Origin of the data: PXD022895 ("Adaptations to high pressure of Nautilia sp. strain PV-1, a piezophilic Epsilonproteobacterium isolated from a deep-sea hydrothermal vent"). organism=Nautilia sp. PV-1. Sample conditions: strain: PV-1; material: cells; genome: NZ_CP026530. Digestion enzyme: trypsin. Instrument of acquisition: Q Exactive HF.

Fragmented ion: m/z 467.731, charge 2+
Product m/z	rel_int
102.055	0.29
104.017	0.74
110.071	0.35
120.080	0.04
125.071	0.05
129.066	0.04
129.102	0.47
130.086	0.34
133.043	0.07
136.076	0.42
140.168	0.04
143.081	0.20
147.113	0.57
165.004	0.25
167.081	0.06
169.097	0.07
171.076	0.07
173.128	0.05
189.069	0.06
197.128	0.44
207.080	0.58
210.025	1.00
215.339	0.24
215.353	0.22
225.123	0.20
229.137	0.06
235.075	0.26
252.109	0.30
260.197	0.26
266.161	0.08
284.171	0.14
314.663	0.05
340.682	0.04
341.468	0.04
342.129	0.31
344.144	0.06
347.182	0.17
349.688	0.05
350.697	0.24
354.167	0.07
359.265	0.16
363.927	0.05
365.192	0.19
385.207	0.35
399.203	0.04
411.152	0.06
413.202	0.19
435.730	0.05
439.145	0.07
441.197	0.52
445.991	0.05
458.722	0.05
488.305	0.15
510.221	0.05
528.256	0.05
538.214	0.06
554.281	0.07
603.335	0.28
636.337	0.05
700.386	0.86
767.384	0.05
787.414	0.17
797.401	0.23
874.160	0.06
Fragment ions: 147.113 (y1 +K) | 260.197 (y2 +I) | 359.265 (y3 +V) | 488.305 (y4 +E) | 603.335 (y5 +D) | 700.386 (y6 +P) | 350.697 (y6^2+) | 787.414 (y7 +S) | 235.075 (b2 +M[+15.9949]S) | 129.102 (y1-18) | 130.086 (y1-17) | 385.207 (y7-18^2+) | 171.076 (b2-64) | 207.080 (a2) | 435.730 (parent-64^2+) | 458.722 (parent-18^2+) | 342.129 (internal PDE) | 344.144 (internal DEV) | 441.197 (internal PDEV) | 554.281 (internal PDEVI) | 102.055 (Imm-E)
Candidate: M[+15.9949]SPDEVIK (confident, 99%)
Mods: oxidation on M1 | Chemical formula: C39H67N9O15S | Matched intensity: 48% | Bonds covered: 7 of 7 | Measured neutral mass: 933.447 Da